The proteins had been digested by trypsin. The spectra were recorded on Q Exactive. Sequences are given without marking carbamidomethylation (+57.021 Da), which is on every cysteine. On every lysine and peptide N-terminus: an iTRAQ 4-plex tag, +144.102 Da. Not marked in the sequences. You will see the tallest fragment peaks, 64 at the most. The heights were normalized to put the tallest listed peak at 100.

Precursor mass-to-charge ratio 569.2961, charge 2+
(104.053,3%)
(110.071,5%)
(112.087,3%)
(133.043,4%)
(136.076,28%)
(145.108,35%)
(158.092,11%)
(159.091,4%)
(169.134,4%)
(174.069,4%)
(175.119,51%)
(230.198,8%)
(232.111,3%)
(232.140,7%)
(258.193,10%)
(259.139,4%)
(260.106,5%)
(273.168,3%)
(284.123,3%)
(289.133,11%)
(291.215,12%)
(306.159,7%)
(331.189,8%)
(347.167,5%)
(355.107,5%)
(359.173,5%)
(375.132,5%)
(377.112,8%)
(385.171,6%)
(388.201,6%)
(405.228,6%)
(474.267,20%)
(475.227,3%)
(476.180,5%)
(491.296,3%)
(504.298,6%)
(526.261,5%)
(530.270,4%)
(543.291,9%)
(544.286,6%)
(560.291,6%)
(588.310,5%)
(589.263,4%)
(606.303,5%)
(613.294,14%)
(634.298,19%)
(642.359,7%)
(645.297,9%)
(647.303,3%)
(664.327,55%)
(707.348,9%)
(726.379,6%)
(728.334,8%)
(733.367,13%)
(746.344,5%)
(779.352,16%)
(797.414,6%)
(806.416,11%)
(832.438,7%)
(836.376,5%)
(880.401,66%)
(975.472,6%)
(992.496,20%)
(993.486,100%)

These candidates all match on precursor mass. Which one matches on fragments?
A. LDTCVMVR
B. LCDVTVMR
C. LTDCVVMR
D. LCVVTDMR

Answer C: LTDCVVMR. Totals of matched b and y ions: 9 for A, 7 for B, 12 for C and 5 for D.

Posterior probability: 99%
Fragment ions: y1+ +R at 175.12, y2+ +M at 306.16, y3+ +V at 405.23, y4+ +V at 504.30, y5+ +C at 664.33, y6+ +D at 779.35, y7+ +T at 880.40, b1+ +L at 258.19, b3+ +TD at 474.27, b4+ +C at 634.30, b5+ +V at 733.37, b6+ +V at 832.44, y1-NH3+ at 158.09, y2-NH3+ at 289.13, y3-NH3+ at 388.20, y5-NH3+ at 647.30, a1+ at 230.20, a4+ at 606.30, precursor-H2O++ at 560.29, int CV-CO at 232.11, int CV at 260.11, int CVV at 359.17, int DCV at 375.13, int TDC at 377.11, int TDCV at 476.18, immonium M at 104.05, immonium R-NH3 at 112.09, immonium C(cam) at 133.04, cleaved tag at 145.11